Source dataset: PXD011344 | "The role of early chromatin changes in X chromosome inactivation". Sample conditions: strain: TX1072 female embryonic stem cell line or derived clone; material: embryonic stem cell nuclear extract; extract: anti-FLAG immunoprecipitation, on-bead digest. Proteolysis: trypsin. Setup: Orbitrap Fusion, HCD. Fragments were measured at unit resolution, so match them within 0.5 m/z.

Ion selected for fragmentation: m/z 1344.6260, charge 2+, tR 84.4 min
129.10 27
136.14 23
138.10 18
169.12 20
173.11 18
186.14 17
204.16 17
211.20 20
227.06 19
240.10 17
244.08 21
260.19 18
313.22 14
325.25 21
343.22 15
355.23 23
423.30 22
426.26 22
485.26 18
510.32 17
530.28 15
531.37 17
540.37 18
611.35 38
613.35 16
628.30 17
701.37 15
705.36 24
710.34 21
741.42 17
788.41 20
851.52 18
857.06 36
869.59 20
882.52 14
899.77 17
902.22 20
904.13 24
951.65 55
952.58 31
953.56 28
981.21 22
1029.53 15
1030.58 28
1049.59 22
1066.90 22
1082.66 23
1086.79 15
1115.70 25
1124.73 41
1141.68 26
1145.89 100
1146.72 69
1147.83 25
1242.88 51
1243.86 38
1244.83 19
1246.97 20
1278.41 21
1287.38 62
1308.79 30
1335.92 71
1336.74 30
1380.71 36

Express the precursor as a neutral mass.
2687.237 Da; that is (m/z − 1.00728) times 2.

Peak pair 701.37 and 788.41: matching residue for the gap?
A difference of 87.04 is observed; it matches serine (S), residue mass 87.03.

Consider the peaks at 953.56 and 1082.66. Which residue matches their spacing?
Observed difference: 129.10. Matching residue: glutamate (E). Residue mass: 129.04.

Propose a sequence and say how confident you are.
DEREGNSPSFFNPEEAATVTSYLK
Match probability: 99%

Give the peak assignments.
- prec-H2O 2+, 1335.92
- y23 2+, 1287.38
- y5, 611.35
- b12, 1380.71
- y12, 1308.79
- y9, 953.56
- y1-H2O, 129.10
- b16 2+, 904.13
- Y immonium, 136.14
- y10, 1082.66
- y3, 423.30
- y6, 710.34
- b7, 788.41
- b2-H2O, 227.06
- y2, 260.19
- y4, 510.32
- b4, 530.28
- b6, 701.37
- y8, 882.52

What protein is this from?
Putative helicase MOV-10 (Mov10, P23249), residues 786 to 809.

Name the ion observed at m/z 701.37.
m/z 701.37 represents b6, namely the first 6 residues (DEREGN), charge 1+.